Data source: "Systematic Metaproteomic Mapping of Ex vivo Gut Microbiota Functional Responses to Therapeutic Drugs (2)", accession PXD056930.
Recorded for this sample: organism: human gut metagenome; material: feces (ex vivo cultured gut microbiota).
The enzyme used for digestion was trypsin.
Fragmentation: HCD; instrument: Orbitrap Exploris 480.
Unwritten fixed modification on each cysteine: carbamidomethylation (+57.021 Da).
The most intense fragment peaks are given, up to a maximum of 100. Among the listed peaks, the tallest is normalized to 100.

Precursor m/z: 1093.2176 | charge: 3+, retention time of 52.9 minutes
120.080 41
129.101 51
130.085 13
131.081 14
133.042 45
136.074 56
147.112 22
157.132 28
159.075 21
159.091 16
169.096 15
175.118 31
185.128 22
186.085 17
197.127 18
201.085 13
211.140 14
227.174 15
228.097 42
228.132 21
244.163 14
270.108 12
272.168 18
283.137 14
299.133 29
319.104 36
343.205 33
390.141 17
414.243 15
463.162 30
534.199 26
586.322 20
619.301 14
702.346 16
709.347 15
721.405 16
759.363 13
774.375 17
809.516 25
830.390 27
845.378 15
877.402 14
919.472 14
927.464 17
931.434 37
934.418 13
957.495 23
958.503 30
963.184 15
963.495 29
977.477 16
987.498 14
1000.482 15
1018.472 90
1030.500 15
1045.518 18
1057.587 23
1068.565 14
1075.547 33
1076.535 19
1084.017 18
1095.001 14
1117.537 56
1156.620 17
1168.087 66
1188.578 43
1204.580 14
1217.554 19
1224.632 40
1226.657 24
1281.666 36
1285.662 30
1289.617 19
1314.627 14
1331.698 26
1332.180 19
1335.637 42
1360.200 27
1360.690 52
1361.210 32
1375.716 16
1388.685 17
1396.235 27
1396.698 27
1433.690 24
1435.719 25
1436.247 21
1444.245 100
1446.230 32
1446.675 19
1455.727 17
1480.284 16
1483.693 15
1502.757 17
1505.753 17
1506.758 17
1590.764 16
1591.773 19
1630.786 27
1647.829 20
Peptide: AIQGTEFEGLKDVLEGPSAFAVSTEDATAPAR
P(correct): 0.90
Other candidates: nothing close
Modifications: none | Chemical formula: C143H225N37O51 | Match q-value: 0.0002 | Precursor neutral mass: 3276.631 Da
Assignments: {"120.080": "imm F", "157.132": "a2", "175.118": "y1", "185.128": "b2", "343.205": "y3", "414.243": "y4", "586.322": "y6", "830.390": "y8", "927.464": "b18-H2O 2+", "931.434": "y9", "1018.472": "y10", "1045.518": "b20 2+", "1117.537": "y11", "1188.578": "y12", "1289.617": "b12", "1335.637": "y13", "1388.685": "b13", "1590.764": "y16", "1591.773": "y16 M+1"}